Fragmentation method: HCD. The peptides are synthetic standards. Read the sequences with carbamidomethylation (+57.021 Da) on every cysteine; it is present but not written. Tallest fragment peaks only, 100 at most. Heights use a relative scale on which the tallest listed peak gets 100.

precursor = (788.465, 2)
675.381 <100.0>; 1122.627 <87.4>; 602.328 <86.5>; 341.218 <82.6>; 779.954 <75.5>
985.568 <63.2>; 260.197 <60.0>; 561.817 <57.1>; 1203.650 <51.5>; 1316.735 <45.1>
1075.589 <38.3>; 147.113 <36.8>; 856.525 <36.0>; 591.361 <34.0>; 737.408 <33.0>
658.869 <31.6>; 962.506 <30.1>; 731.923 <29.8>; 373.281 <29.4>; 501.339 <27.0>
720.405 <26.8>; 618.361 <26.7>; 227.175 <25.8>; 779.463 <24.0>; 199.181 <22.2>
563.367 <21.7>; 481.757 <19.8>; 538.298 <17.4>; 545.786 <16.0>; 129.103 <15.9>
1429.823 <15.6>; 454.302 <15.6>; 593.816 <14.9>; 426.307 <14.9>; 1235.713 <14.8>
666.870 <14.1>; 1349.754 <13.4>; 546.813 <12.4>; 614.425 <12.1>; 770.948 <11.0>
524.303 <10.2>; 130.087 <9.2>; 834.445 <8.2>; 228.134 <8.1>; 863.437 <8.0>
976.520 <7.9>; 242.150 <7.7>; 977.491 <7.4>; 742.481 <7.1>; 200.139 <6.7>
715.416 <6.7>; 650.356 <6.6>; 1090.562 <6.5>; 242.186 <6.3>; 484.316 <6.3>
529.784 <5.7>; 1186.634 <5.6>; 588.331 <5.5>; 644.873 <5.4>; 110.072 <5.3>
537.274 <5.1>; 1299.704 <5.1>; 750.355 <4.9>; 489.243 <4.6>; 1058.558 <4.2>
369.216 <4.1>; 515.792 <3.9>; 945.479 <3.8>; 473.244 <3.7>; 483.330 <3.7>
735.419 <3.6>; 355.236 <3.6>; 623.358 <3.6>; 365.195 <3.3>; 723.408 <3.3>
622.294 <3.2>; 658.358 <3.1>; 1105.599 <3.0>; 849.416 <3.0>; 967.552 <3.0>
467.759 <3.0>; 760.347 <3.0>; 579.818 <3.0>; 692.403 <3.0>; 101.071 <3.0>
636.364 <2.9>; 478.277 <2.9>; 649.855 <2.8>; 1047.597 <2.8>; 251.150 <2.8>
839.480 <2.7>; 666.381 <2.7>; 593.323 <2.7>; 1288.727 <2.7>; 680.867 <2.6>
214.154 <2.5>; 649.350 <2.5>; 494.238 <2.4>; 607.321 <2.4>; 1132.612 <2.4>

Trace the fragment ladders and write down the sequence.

From precursor m/z 788.465 and charge 2+, the neutral mass comes to 1574.915 Da.

y series, read from the C-terminus, starting from water plus a proton (19.018):
y1 147.113: +128.095 = K
y2 260.197: +113.084 = L/I
y3 373.281: +113.084 = L/I
y4 501.339: +128.058 = Q
y5 614.425: +113.086 = L/I
y6 742.481: +128.056 = Q
y7 856.525: +114.044 = N
y8 985.568: +129.043 = E
y9 1122.627: +137.059 = H
y10 1235.713: +113.086 = L/I
y11 1349.754: +114.041 = N
Beyond the last y ion, up to the whole peptide (MH+): 226.17 = tentatively L/I + L/I

b ladder as read from the N-terminus, with a proton (1.007) as the base:
b2 227.175: +226.168 = tentatively L/I + L/I
b3 341.218: +114.043 = N
b4 454.302: +113.084 = L/I
b5 591.361: +137.059 = H
b6 720.405: +129.044 = E
b7 834.445: +114.040 = N
b8 962.506: +128.061 = Q
b9 1075.589: +113.083 = L/I
b10 1203.650: +128.061 = Q
b11 1316.735: +113.085 = L/I
b12 1429.823: +113.088 = L/I
Step from the final b ion to the whole peptide (MH+ - H2O): 128.09 = K

Together the steps give [226.168 Da]NLHENQLQLLK, with each open stretch written as its mass. Each L may be isoleucine.

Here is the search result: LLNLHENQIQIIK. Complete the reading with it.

226.168 = LL (calculated 226.168)
The peptide's calculated mass is 1574.914 Da.

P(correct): 0.99
Identified fragments:
147.11  y1
260.20  y2
373.28  y3
501.34  y4
614.43  y5
742.48  y6
856.53  y7
985.57  y8
1122.63  y9
561.82  y9²⁺
1235.71  y10
618.36  y10²⁺
1349.75  y11
675.38  y11²⁺
731.92  y12²⁺
227.18  b2
341.22  b3
454.30  b4
591.36  b5
720.41  b6
834.45  b7
962.51  b8
481.76  b8²⁺
1075.59  b9
538.30  b9²⁺
1203.65  b10
602.33  b10²⁺
1316.74  b11
658.87  b11²⁺
1429.82  b12
715.42  b12²⁺
129.10  y1-H2O
130.09  y1-NH3
242.19  y2-H2O
483.33  y4-H2O
484.32  y4-NH3
967.55  y8-H2O
1105.60  y9-NH3
666.38  y11-H2O²⁺
666.87  y11-NH3²⁺
723.41  y12-NH3²⁺
945.48  b8-NH3
473.24  b8-NH3²⁺
1058.56  b9-NH3
529.78  b9-NH3²⁺
593.32  b10-H2O²⁺
593.82  b10-NH3²⁺
1299.70  b11-NH3
650.36  b11-NH3²⁺
199.18  a2
426.31  a4
563.37  a5
1047.60  a9
779.46  p-H2O²⁺
779.95  p-NH3²⁺
200.14  internal LN-CO
214.15  internal QI-CO
228.13  internal LN
242.15  internal QI
251.15  internal LH
355.24  internal IQI
365.20  internal NLH
478.28  internal LNLH
494.24  internal NLHE
101.07  immonium Q
110.07  immonium H